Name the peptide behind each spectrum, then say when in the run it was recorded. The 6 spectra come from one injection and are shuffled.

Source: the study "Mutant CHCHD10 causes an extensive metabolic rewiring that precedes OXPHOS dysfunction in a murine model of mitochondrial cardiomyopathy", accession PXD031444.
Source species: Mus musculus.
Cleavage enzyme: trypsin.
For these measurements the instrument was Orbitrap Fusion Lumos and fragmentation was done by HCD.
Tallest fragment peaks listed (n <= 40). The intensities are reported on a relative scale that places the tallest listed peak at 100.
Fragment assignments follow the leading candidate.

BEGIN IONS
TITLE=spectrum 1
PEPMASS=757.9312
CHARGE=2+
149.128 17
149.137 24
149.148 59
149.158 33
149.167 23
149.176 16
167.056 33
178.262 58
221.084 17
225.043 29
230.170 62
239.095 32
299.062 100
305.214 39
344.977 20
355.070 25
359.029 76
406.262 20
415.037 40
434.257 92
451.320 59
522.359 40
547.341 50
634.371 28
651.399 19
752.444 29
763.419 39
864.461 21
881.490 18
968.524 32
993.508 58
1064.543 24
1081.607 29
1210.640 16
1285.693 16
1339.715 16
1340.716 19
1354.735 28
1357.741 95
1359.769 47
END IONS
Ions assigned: intact tag at 305.214, a1 at 406.262, b1 at 434.257, y1 at 451.320, y2 at 522.359, b2 at 547.341, b3 at 634.371, y3 at 651.399, y4 at 752.444, b4 at 763.419, b5 at 864.461, y5 at 881.490, y6 at 968.524, b6 at 993.508, b7 at 1064.543, y7 at 1081.607
Leading candidate: [+304.2071]-EISETEAK[+304.2071]
P(correct): 0.99
RT: 28.5 min

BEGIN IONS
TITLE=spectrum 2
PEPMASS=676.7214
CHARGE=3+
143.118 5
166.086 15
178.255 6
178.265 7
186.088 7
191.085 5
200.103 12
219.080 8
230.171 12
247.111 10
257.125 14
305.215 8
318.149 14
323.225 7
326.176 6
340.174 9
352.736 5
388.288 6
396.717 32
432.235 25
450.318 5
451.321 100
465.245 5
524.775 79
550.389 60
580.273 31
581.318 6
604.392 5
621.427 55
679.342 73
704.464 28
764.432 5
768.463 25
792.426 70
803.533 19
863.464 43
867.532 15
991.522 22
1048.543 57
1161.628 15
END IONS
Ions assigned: int(QG) at 186.088, int(M[+15.9949]A-CO) at 191.085, int(AQ) at 200.103, int(M[+15.9949]A) at 219.080, int(VM[+15.9949]) at 247.111, int(AQG) at 257.125, intact tag at 305.215, int(VM[+15.9949]A) at 318.149, y1 at 451.321, b1 at 465.245, y2 at 550.389, b2 at 580.273, y3 at 621.427, b3 at 679.342, y4-CH4SO at 704.464, a4 at 764.432, y4 at 768.463, b4 at 792.426, y5-CH4SO at 803.533, b5 at 863.464, y5 at 867.532, b6 at 991.522, b7 at 1048.543, b8 at 1161.628
Leading candidate: [+304.2071]-C[+57.0215]DVIAQGIVM[+15.9949]AVK[+304.2071]
P(correct): 0.99
RT: 77.5 min

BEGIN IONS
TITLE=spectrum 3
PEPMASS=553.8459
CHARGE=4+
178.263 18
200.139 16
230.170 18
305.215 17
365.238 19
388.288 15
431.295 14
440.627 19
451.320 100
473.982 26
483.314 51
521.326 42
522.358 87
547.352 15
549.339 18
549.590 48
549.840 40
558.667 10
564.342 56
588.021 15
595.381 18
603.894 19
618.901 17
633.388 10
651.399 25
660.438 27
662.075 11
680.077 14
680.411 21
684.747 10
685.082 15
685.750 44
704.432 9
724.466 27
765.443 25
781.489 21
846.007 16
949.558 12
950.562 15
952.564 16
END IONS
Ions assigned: intact tag at 305.215, b4+++ at 365.238, b6+++ at 440.627, y1 at 451.320, b7+++ at 483.314, b8+++ at 521.326, y2 at 522.358, b4++ at 547.352, precursor-H2O++++ at 549.339, precursor-NH3++++ at 549.590, precursor-NH3++++ 13C at 549.840, b9+++ at 564.342, b10+++ at 588.021, b5-NH3++ at 595.381, b5++ at 603.894, y3-H2O at 633.388, y3 at 651.399, b6++ at 660.438, b7++ at 724.466, y4 at 765.443, b8++ at 781.489, b9++ at 846.007
Leading candidate: [+304.2071]-RK[+304.2071]AELLQNEAK[+304.2071]
P(correct): 0.99
RT: 34.7 min

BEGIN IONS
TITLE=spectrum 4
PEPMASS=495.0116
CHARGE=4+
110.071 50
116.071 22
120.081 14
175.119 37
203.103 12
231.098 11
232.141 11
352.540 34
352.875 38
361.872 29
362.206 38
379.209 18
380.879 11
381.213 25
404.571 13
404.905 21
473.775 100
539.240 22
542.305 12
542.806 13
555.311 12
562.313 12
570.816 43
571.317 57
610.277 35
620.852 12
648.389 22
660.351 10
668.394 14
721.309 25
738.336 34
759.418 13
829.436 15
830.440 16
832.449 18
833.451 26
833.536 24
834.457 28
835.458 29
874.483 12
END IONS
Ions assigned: Imm-H at 110.071, Imm-F at 120.081, y1 at 175.119, y2 at 232.141, b6+++ at 361.872, b6+++ 13C at 362.206, y3 at 379.209, b7+++ at 380.879, b5++ at 473.775, y4 at 539.240, b6++ at 542.305, b6++ 13C at 542.806, b7++ at 570.816, b7++ 13C at 571.317, y5 at 610.277, y6-NH3 at 721.309, y6 at 738.336
Leading candidate: [+304.2071]-RLWADHGVQAC[+57.0215]FGR
P(correct): 0.99
RT: 43.7 min

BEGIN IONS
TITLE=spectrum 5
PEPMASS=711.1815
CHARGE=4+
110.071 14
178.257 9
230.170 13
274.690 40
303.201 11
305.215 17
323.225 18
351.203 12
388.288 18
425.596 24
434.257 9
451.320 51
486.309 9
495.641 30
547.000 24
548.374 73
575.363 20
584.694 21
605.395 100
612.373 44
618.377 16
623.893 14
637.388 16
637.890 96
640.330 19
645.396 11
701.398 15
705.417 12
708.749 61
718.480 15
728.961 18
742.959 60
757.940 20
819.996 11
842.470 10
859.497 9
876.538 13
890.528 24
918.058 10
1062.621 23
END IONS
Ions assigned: Imm-H at 110.071, y2++ at 274.690, y3++ at 303.201, intact tag at 305.215, b6+++ at 425.596, b1 at 434.257, y1 at 451.320, b8+++ at 495.641, b10+++ at 547.000, y2 at 548.374, b11+++ at 584.694, y3 at 605.395, b12+++ at 618.377, b6++ at 637.890, b4 at 705.417, b15+++ at 708.749, y4 at 718.480, b8++ at 742.959, b10++ at 819.996, b5 at 842.470, b11++ at 876.538, y6 at 890.528, b12-H2O++ at 918.058, b15++ at 1062.621
Leading candidate: [+304.2071]-EIGTHK[+304.2071]PLPGITVGDIGPK[+304.2071]
P(correct): 0.99
RT: 63.0 min

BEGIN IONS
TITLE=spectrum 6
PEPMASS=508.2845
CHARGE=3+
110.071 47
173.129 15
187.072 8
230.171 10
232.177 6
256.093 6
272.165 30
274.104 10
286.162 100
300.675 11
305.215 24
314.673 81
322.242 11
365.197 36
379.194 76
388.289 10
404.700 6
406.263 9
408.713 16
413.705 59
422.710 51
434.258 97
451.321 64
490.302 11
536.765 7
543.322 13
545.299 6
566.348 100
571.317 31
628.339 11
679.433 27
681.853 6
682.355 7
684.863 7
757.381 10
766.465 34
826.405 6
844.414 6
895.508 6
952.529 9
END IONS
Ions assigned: Imm-H at 110.071, int(GE) at 187.072, int(GES-H2O) at 256.093, int(GES) at 274.104, b2++ at 286.162, intact tag at 305.215, b3++ at 314.673, b4++ at 379.194, a1 at 406.263, b5-H2O++ at 413.705, b5++ at 422.710, b1 at 434.258, y1 at 451.321, b7++ at 536.765, a2 at 543.322, y7++ at 545.299, y2 at 566.348, b2 at 571.317, b3 at 628.339, y3 at 679.433, b4 at 757.381, y4 at 766.465, b5-H2O at 826.405, b5 at 844.414, y5 at 895.508, y6 at 952.529
Leading candidate: [+304.2071]-EHGESLDK[+304.2071]
P(correct): 0.99
RT: 18.2 min